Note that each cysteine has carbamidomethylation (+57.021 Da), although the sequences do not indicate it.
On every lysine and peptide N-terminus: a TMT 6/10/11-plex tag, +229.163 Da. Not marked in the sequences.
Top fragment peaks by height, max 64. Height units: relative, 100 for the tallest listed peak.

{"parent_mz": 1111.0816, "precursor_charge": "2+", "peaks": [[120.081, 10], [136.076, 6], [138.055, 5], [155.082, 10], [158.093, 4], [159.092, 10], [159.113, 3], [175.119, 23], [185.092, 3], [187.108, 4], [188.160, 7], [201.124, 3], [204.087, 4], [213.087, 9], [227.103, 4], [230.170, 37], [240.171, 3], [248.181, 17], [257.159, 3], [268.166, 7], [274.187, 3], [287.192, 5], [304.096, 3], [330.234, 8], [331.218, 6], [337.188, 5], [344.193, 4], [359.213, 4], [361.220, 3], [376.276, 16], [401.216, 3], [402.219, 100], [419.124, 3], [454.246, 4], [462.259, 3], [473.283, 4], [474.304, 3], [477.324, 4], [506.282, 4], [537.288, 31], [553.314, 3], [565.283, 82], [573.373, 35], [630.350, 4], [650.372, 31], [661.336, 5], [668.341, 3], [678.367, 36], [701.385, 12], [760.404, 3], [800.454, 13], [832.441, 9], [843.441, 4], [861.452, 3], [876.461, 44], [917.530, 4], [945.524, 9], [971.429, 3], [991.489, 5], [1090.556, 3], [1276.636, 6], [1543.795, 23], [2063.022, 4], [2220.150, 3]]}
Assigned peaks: 175.119 [y1]; 274.187 [y2]; 361.220 [y3]; 474.304 [y4]; 573.373 [y5]; 876.461 [y8]; 991.489 [y9]; 1090.556 [y10]; 1276.636 [y11]; 1543.795 [y14]; 287.192 [b1]; 402.219 [b2]; 565.283 [b3]; 678.367 [b4]; 832.441 [b6]; 945.524 [b7]; 158.093 [y1-NH3]; 257.159 [y2-NH3]; 344.193 [y3-NH3]; 537.288 [a3]; 650.372 [a4]; 917.530 [a7]; 155.082 [internal PG]; 159.113 [internal SV-CO]; 187.108 [internal SV]; 201.124 [internal LS]; 268.166 [internal IPG]; 304.096 [internal DGM]; 419.124 [internal DGMD]; 454.246 [internal PGIW]; 553.314 [internal PGIWV]; 668.341 [internal PGIWVD]; 136.076 [Y immonium]; 159.092 [W immonium]; 230.170 [cleaved tag]
Assignment: GDYIPGIWVDGMDVLSVR [0.99]
PTMs: only the fixed ones
Chemical formula: C98[13C]4H158N23[15N]O29S
Calculated mass: 2220.1452 Da
Error: +1.6 ppm
Backbone bonds with an ion: 14 of 17
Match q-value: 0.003

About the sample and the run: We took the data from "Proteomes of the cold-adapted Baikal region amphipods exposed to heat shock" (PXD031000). Sample conditions: organism: Eulimnogammarus verrucosus; material: whole body; mixed conditions: heat shock (24.6 °C, 24 h), control 6 °C before and after exposition, pooled reference. The sample was digested using trypsin. The instrument was Q Exactive. Charge deconvolution was applied to those fragments whose charge was readable.